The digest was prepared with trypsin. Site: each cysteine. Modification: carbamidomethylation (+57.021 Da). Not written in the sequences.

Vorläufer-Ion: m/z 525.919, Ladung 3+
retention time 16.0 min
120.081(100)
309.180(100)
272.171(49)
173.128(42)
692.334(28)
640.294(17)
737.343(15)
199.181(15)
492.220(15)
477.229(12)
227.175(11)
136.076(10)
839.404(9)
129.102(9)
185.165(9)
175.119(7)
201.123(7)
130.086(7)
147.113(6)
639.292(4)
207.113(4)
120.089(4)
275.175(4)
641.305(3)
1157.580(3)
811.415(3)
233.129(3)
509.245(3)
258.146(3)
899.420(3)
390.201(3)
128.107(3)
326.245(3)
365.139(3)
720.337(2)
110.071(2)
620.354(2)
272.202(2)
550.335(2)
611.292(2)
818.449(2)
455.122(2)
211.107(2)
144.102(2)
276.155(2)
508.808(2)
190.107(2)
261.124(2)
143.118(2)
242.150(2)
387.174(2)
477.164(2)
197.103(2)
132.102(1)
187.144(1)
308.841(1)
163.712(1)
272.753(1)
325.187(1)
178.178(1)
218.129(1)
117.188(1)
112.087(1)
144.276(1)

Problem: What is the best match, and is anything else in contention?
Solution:
#1 SIGRYDFPYSNEK, 99%

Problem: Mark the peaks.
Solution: imm R-NH3 at 112.09, imm F at 120.08, y1-H2O at 129.10, y1-NH3 at 130.09, imm Y at 136.08, y1 at 147.11, a2 at 173.13, b2 at 201.12, PY-CO internal at 233.13, b3 at 258.15, PY internal at 261.12, y2 at 276.16, y3 at 390.20, y4 at 477.23, GRYD internal at 492.22, y5 at 640.29, b6 at 692.33, y6 at 737.34, b7 at 839.40

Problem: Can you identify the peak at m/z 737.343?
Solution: It is y6 at m/z 737.343: the last 6 residues (PYSNEK), charge 1+.

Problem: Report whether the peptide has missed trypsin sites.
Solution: After R4; 1 in total.